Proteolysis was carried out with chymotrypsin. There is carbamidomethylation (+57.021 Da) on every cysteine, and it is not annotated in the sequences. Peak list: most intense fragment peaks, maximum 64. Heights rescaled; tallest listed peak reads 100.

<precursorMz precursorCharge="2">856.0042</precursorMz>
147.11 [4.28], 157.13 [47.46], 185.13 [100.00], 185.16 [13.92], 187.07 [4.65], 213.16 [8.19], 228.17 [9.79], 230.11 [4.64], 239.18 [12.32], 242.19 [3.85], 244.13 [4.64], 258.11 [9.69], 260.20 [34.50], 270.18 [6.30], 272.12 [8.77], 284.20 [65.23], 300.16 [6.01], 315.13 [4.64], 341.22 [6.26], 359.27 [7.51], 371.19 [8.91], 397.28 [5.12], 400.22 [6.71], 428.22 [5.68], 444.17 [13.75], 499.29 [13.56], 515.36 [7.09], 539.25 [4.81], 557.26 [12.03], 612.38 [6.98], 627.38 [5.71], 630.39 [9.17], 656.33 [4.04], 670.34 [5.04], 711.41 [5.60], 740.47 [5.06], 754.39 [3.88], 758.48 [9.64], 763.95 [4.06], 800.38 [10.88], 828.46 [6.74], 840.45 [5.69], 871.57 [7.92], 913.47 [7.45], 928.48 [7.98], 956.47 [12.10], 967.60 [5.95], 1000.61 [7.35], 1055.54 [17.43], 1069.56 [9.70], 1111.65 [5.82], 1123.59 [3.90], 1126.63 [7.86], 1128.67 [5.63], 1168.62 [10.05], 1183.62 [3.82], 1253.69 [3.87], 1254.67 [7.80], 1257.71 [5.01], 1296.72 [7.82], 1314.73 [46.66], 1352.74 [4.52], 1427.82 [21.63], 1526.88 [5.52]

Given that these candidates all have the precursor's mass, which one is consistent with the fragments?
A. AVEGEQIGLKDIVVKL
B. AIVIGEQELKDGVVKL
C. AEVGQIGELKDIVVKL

The answer is B. Matches (b and y ions) = 5 for A, 20 for B and 5 for C.

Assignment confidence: 99%
Fragment matches:
| m/z | ion |
|---|---|
| 260.20 | y2 |
| 359.27 | y3 |
| 515.36 | y5 |
| 630.39 | y6 |
| 758.48 | y7 |
| 871.57 | y8 |
| 1000.61 | y9 |
| 1128.67 | y10 |
| 1257.71 | y11 |
| 1314.73 | y12 |
| 1427.82 | y13 |
| 1526.88 | y14 |
| 763.95 | y14(2+) |
| 185.13 | b2 |
| 284.20 | b3 |
| 397.28 | b4 |
| 711.41 | b7 |
| 840.45 | b8 |
| 1253.69 | b12 |
| 1352.74 | b13 |
| 242.19 | y2-H2O |
| 612.38 | y6-H2O |
| 740.47 | y7-H2O |
| 1111.65 | y10-NH3 |
| 1296.72 | y12-H2O |
| 157.13 | a2 |
| 185.16 | int(IV-CO) |
| 187.07 | int(GE) |
| 213.16 | int(IV) |
| 228.17 | int(VK) |
| 230.11 | int(EQ-CO) |
| 244.13 | int(KD) |
| 258.11 | int(EQ) |
| 270.18 | int(VIG) |
| 272.12 | int(DGV) |
| 300.16 | int(IGE) |
| 315.13 | int(GEQ) |
| 371.19 | int(QEL) |
| 400.22 | int(KDGV) |
| 428.22 | int(IGEQ) |
| 444.17 | int(GEQE) |
| 499.29 | int(QELK) |